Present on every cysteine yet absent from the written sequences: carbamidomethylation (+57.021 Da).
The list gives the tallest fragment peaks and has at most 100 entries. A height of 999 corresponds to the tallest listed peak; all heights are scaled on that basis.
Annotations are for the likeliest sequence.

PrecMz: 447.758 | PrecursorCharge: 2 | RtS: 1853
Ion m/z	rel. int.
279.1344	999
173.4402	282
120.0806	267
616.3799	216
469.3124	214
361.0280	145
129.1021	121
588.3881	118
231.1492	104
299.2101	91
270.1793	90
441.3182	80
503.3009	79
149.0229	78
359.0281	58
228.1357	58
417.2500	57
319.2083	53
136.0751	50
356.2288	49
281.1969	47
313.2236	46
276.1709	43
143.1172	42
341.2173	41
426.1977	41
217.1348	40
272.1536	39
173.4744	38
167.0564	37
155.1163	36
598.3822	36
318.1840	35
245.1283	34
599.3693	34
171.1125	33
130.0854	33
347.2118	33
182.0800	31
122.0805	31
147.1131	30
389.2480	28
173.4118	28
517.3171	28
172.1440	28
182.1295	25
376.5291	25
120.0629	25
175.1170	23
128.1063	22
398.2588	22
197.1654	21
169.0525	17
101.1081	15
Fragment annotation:
a1: 101.1081
immonium F: 120.0806
immonium Y: 136.0751
int(AV-CO): 143.1172
int(AV): 171.1125
a2: 172.1440
y1: 182.0800
b2-H2O: 182.1295
int(FP-CO): 217.1348
int(AVG): 228.1357
int(FP): 245.1283
int(VGI): 270.1793
y2: 279.1344
b3-H2O: 281.1969
b3: 299.2101
int(AVGI): 341.2173
b4: 356.2288
int(VGIF): 417.2500
y3: 426.1977
a5: 441.3182
b5: 469.3124
a6: 588.3881
b6-H2O: 598.3822
b6: 616.3799
Top candidate: KAVGIFPY (prob. 95%)
Modifications: none
Formula: C45H67N9O10
Monoisotopic mass: 893.5011 Da
Organism: Fusobacterium nucleatum
Precursor neutral mass: 893.501 Da
Cleavage: one end was not made by the enzyme
Order taken from the database: K1-V3

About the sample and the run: The analysed material came from Fusobacterium nucleatum subsp. nucleatum ATCC 23726. The digest was prepared with trypsin. Fragment spectra were generated by HCD and measured on Orbitrap Fusion.